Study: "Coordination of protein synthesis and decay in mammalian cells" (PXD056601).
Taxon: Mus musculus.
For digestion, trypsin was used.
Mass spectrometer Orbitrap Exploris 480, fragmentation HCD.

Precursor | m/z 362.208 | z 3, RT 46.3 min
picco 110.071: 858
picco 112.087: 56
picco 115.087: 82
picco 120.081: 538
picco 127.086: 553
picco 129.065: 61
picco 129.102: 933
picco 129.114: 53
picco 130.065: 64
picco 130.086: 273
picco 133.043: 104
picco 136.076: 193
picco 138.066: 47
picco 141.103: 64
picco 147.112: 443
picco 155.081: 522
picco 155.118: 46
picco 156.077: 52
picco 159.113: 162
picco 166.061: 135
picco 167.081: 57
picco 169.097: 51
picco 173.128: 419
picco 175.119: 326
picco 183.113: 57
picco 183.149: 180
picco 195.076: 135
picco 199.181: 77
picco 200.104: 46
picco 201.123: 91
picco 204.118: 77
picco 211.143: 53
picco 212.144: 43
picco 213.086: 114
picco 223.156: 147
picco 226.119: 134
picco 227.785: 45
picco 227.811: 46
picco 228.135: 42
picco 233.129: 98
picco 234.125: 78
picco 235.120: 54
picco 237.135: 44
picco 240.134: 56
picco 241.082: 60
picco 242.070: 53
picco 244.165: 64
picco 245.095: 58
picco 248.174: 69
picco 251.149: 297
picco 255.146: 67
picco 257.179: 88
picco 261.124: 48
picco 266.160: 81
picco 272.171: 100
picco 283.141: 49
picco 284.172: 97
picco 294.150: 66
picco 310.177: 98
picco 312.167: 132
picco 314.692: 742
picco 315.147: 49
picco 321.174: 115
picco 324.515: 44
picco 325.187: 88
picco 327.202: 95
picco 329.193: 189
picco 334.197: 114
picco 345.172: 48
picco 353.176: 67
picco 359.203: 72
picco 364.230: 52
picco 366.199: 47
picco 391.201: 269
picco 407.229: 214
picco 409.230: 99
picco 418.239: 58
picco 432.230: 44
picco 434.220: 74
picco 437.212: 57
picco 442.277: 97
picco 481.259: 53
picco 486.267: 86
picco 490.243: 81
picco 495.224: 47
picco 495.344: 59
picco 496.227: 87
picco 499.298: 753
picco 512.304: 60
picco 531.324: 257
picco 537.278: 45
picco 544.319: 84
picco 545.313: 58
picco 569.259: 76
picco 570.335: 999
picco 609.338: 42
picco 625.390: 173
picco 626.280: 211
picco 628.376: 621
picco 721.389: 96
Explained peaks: 147.112 is y1, 310.177 is y2, 407.229 is y3, 204.118 is y3²⁺, 721.389 is y6, 486.267 is y8²⁺, 324.515 is y8³⁺, 251.149 is b2, 364.230 is b3, 129.102 is y1-H2O, 130.086 is y1-NH3, 409.230 is y7-NH3²⁺, 223.156 is a2, 110.071 is H immonium, 136.076 is Y immonium
Best hit: IHLGEKPYK, tentative, 60%; alternatively IHIGEKPYK, doubtful, 20%; alternatively LHIGEKPYK, doubtful, 20%
I/L variants: identical fragment masses.
Apparently also in the isolation window: GPAGLGPR [z=2] - 155.081 is b2, 175.119 is y1, 226.119 is b3, 272.171 is y2, 283.141 is b4, 329.193 is y3, 442.277 is y4, 499.298 is y5, 570.335 is y6